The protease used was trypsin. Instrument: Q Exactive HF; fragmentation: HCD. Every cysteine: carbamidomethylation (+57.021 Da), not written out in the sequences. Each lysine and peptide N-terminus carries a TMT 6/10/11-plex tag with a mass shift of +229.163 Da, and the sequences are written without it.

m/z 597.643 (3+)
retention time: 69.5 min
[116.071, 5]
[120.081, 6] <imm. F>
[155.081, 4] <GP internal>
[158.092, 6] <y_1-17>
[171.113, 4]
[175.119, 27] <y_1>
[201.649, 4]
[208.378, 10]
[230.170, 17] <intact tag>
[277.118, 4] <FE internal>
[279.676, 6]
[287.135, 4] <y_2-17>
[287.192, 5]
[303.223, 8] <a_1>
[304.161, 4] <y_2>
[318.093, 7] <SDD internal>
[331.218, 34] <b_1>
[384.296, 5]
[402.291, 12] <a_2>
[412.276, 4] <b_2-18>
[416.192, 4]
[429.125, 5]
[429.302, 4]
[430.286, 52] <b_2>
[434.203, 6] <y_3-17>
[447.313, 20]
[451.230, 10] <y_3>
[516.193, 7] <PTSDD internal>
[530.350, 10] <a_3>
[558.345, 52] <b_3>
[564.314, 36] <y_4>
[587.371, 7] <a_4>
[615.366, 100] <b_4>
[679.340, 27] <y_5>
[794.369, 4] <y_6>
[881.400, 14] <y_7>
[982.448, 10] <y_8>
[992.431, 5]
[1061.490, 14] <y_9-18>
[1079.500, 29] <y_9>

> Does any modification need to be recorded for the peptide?
None to report.

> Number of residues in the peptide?
It has 14 residues.

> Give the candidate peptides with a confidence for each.
TVQGPPTSDDIFER - very strong, 99%